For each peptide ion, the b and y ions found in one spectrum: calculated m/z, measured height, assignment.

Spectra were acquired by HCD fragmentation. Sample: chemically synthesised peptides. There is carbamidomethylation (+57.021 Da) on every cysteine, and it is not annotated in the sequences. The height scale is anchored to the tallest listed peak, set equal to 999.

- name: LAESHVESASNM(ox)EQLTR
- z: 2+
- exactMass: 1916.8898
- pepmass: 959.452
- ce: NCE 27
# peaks
175.119, 189 (y1);
185.128, 61 (b2);
276.167, 106 (y2);
389.251, 131 (y3);
517.309, 146 (y4);
538.262, 549 (b5);
637.330, 947 (b6);
646.352, 86 (y5);
759.354, 526 (y13^2);
766.373, 474 (b7);
793.387, 97 (y6);
802.870, 450 (y14^2);
853.405, 154 (b8);
867.392, 239 (y15^2);
902.910, 117 (y16^2);
907.430, 176 (y7);
924.442, 172 (b9);
994.462, 364 (y8);
1065.499, 283 (y9);
1152.531, 596 (y10);
1281.574, 999 (y11);
1380.642, 448 (y12);
1517.701, 77 (y13);
1529.654, 63 (b14)
END

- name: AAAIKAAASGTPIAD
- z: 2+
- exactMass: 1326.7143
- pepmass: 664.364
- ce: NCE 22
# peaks
134.045, 18 (y1);
143.081, 22 (b2);
205.082, 206 (y2);
214.119, 53 (b3);
318.166, 8 (y3);
327.203, 112 (b4);
406.735, 3 (b10^2);
415.219, 999 (y4);
455.298, 40 (b5);
457.259, 99 (b11^2);
505.785, 262 (b12^2);
516.266, 41 (y5);
526.335, 53 (b6);
557.809, 23 (y12^2);
562.327, 533 (b13^2);
573.288, 64 (y6);
593.327, 42 (y13^2);
597.372, 155 (b7);
597.846, 466 (b14^2);
660.320, 160 (y7);
668.409, 247 (b8);
731.357, 82 (y8);
755.441, 86 (b9);
802.394, 16 (y9);
812.462, 36 (b10);
873.431, 43 (y10);
913.510, 688 (b11);
1001.526, 42 (y11);
1010.563, 6 (b12);
1114.610, 12 (y12);
1123.647, 107 (b13);
1185.647, 9 (y13)
END

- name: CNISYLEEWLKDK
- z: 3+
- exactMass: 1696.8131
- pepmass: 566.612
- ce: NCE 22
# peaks
147.113, 75 (y1);
262.140, 46 (y2);
275.081, 287 (b2);
345.203, 43 (y5^2);
388.165, 159 (b3);
390.235, 59 (y3);
409.724, 71 (y6^2);
474.245, 70 (y7^2);
475.197, 31 (b4);
503.319, 65 (y4);
530.787, 132 (y8^2);
612.319, 235 (y9^2);
638.260, 56 (b5);
655.835, 999 (y10^2);
689.398, 92 (y5);
712.377, 791 (y11^2);
751.344, 60 (b6);
769.398, 177 (y12^2);
776.361, 53 (b12^2);
818.441, 86 (y6);
880.387, 30 (b7);
947.483, 68 (y7);
1009.430, 28 (b8)
END

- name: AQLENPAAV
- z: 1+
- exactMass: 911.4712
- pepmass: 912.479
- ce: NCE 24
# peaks
189.123, 9 (y2);
200.103, 70 (b2);
260.160, 12 (y3);
313.187, 90 (b3);
357.213, 718 (y4);
442.230, 96 (b4);
471.256, 362 (y5);
556.273, 648 (b5);
600.299, 78 (y6);
653.325, 116 (b6);
713.383, 121 (y7);
724.362, 394 (b7);
795.400, 999 (b8);
841.441, 5 (y8)
END

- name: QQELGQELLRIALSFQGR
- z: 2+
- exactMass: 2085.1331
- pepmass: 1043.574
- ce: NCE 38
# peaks
175.119, 968 (y1);
232.140, 265 (y2);
257.124, 595 (b2);
360.199, 173 (y3);
386.167, 490 (b3);
507.267, 244 (y4);
556.273, 63 (b5);
580.849, 69 (y10^2);
594.299, 501 (y5);
637.391, 494 (y11^2);
701.912, 80 (y12^2);
707.383, 387 (y6);
765.941, 70 (y13^2);
778.421, 624 (y7);
794.452, 250 (y14^2);
850.994, 999 (y15^2);
891.505, 760 (y8);
915.515, 150 (y16^2);
1195.643, 59 (b10);
1492.848, 65 (b13)
END

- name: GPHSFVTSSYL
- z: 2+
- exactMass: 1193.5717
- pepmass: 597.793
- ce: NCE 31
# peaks
132.102, 538 (y1);
155.081, 7 (b2);
292.140, 84 (b3);
295.165, 771 (y2);
363.682, 63 (b7^2);
379.172, 76 (b4);
382.197, 50 (y3);
407.198, 33 (b8^2);
450.714, 90 (b9^2);
469.229, 40 (y4);
526.241, 138 (b5);
532.246, 31 (b10^2);
569.282, 9 (y10^2);
570.277, 32 (y5);
625.309, 351 (b6);
669.345, 10 (y6);
726.357, 206 (b7);
813.389, 194 (b8);
900.421, 999 (b9);
1063.484, 433 (b10)
END

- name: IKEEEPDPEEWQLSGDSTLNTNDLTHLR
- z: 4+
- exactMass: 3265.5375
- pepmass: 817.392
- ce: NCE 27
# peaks
175.119, 63 (y1);
242.186, 43 (b2);
288.203, 53 (y2);
371.229, 19 (b3);
425.262, 75 (y3);
469.727, 12 (b8^2);
485.259, 24 (y8^2);
500.271, 47 (b4);
526.310, 95 (y4);
534.248, 29 (b9^2);
548.604, 10 (y15^3);
586.299, 25 (y16^3);
598.770, 42 (b10^2);
598.823, 28 (y10^2);
629.314, 213 (b5);
639.394, 66 (y5);
649.347, 55 (y11^2);
691.012, 24 (y18^3);
691.809, 76 (b11^2);
692.863, 114 (y12^2);
726.367, 20 (b6);
750.376, 77 (y13^2);
755.838, 219 (b12^2);
778.887, 395 (y14^2);
809.391, 103 (y21^3);
812.380, 129 (b13^2);
822.403, 999 (y15^2);
841.394, 222 (b7);
855.896, 36 (b14^2);
868.464, 84 (y7);
878.945, 788 (y16^2);
884.407, 10 (b15^2);
938.447, 13 (b8);
942.974, 171 (y17^2);
969.511, 96 (y8);
1031.483, 12 (b27^3);
1036.014, 119 (y18^2);
1067.489, 106 (b9);
1083.554, 167 (y9);
1100.535, 38 (y19^2);
1149.524, 9 (b20^2);
1165.056, 10 (y20^2);
1196.532, 230 (b10);
1213.583, 11 (y21^2);
1297.686, 21 (y11);
1382.611, 72 (b11);
1510.670, 27 (b12)
END

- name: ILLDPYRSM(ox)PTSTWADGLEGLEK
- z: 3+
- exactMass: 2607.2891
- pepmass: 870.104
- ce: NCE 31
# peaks
147.113, 45 (y1);
227.175, 999 (b2);
276.155, 117 (y2);
340.259, 73 (b3);
389.239, 58 (y3);
446.261, 296 (y4);
455.286, 164 (b4);
553.289, 22 (b9^2);
575.304, 177 (y5);
688.388, 43 (y6);
745.409, 505 (y7);
752.370, 61 (y14^2);
860.436, 346 (y8);
871.504, 41 (b7);
931.473, 538 (y9);
947.454, 23 (y17^2);
1028.986, 21 (y18^2);
1077.512, 861 (y19^2);
1105.571, 189 (b9);
1117.552, 278 (y10);
1135.026, 203 (y20^2);
1191.568, 428 (y21^2);
1218.600, 132 (y11);
1248.110, 75 (y22^2);
1303.672, 19 (b11);
1305.632, 139 (y12);
1390.703, 20 (b12);
1406.680, 20 (y13);
1491.751, 31 (b13)
END

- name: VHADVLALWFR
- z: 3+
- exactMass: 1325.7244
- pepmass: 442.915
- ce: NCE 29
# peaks
175.119, 136 (y1);
237.135, 124 (b2);
254.637, 26 (y3^2);
308.172, 48 (b3);
311.179, 64 (y4^2);
318.179, 14 (b6^2);
322.187, 274 (y2);
353.698, 12 (b7^2);
423.199, 270 (b4);
508.267, 999 (y3);
522.267, 665 (b5);
621.351, 509 (y4);
635.351, 357 (b6);
692.388, 552 (y5);
706.388, 360 (b7);
805.472, 18 (y6);
819.472, 31 (b8)
END

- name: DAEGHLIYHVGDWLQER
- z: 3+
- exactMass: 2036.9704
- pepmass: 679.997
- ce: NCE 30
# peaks
175.119, 307 (y1);
187.071, 320 (b2);
304.162, 47 (y2);
316.114, 160 (b3);
501.754, 45 (y8^2);
510.194, 79 (b5);
518.746, 525 (b9^2);
545.304, 100 (y4);
568.280, 176 (b10^2);
570.283, 134 (y9^2);
596.791, 80 (b11^2);
623.278, 170 (b6);
651.815, 80 (y10^2);
654.304, 158 (b12^2);
708.357, 149 (y11^2);
731.383, 376 (y5);
736.362, 189 (b7);
764.899, 237 (y12^2);
833.428, 171 (y13^2);
846.410, 139 (y6);
861.939, 260 (y14^2);
899.426, 382 (b8);
903.432, 999 (y7);
926.460, 125 (y15^2);
1002.500, 407 (y8);
1036.485, 121 (b9)
END